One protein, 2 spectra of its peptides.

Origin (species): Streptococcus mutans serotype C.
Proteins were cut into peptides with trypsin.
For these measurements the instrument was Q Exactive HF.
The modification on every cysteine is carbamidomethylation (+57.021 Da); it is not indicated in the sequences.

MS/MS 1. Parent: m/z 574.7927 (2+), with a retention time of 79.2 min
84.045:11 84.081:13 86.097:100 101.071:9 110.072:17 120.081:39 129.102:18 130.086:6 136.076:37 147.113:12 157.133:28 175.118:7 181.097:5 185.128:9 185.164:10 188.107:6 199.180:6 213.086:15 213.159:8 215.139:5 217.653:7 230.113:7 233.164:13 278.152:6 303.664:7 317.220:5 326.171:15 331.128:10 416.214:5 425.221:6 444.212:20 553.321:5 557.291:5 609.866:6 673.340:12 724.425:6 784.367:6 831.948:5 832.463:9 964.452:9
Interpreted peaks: y1 +K at 147.113 | y2 +M at 278.152 | y3 +F at 425.221 | y5 +TF at 673.340 | y7 +YQ at 964.452 | b2 +AL at 185.128 | y1-18 at 129.102 | y1-17 at 130.086 | y6-17 at 784.367 | a2 at 157.133 | internal-QT at 230.113 | immonium Q-17 at 84.045 | immonium K-17 at 84.081 | immonium L/I at 86.097 | immonium Q at 101.071 | immonium F at 120.081 | immonium Y at 136.076
Ranked matches: {"ALYQTFFMK": "99%"}

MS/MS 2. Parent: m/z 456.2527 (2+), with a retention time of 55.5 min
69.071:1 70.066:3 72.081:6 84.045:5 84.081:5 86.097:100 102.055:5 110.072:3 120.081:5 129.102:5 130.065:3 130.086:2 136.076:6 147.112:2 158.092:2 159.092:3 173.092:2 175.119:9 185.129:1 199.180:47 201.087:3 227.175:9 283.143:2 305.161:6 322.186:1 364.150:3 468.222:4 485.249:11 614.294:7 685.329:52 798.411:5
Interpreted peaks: y1 +R at 175.119 | y2 +F at 322.186 | y3 +Y at 485.249 | y4 +E at 614.294 | y5 +A at 685.329 | y6 +I at 798.411 | b2 +LI at 227.175 | y1-17 at 158.092 | y2-17 at 305.161 | y3-17 at 468.222 | a2 at 199.180 | internal-AE-28 at 173.092 | internal-IA at 185.129 | internal-AE at 201.087 | internal-AEY at 364.150 | immonium E-18 at 84.045 | immonium L/I at 86.097 | immonium E at 102.055 | immonium F at 120.081 | immonium Y at 136.076
Ranked matches: {"LIAEYFR": "99%"}

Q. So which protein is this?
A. Aspartokinase (IGS65_000050, A0AAX1K2Q1).

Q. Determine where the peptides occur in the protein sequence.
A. LIAEYFR (126-132), ALYQTFFMK (442-450).

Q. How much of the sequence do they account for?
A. Coverage by residue: 16 of 452 (4%).